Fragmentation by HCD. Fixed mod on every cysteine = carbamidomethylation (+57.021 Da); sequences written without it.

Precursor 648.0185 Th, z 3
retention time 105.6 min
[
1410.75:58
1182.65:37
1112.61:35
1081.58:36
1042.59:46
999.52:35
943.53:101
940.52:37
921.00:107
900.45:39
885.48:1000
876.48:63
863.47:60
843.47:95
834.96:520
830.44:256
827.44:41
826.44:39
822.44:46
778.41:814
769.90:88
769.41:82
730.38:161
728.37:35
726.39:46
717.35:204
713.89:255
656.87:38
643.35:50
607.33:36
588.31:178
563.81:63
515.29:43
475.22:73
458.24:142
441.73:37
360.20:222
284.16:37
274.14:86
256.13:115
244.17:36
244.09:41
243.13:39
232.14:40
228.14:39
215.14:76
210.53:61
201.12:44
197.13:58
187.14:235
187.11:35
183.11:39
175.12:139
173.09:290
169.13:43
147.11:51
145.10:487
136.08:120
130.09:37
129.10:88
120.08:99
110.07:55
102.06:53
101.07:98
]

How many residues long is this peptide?
Its length is 17 residues.

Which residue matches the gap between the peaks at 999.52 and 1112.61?
Here the gap is 113.09, a match for leucine or isoleucine (L/I) with its residue mass of 113.08.

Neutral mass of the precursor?
Using (m/z − 1.00728) × 3, the mass is 1941.034 Da.

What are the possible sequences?
TATIENNRVILEIDNAR
Reliability: very high, 99%

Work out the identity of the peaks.
* 102.06 = imm E
* 145.10 = a2
* 173.09 = b2
* 175.12 = y1
* 187.14 = int TI-CO
* 197.13 = int TI-H2O
* 215.14 = int TI
* 243.13 = int IE
* 244.09 = int EN
* 256.13 = b3-H2O
* 274.14 = b3
* 360.20 = y3
* 441.73 = b8-H2O²⁺
* 475.22 = y4
* 588.31 = y5
* 656.87 = y11²⁺
* 713.89 = y12²⁺
* 717.35 = y6
* 769.41 = y13-H2O²⁺
* 769.90 = y13-NH3²⁺
* 778.41 = y13²⁺
* 826.44 = y14-NH3²⁺
* 830.44 = y7
* 834.96 = y14²⁺
* 876.48 = y15-H2O²⁺
* 885.48 = y15²⁺
* 900.45 = b8
* 921.00 = y16²⁺
* 943.53 = y8
* 999.52 = b9
* 1042.59 = y9
* 1112.61 = b10

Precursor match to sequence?
The theoretical value, m/z 648.0166, yields a relative error of +2.9 ppm.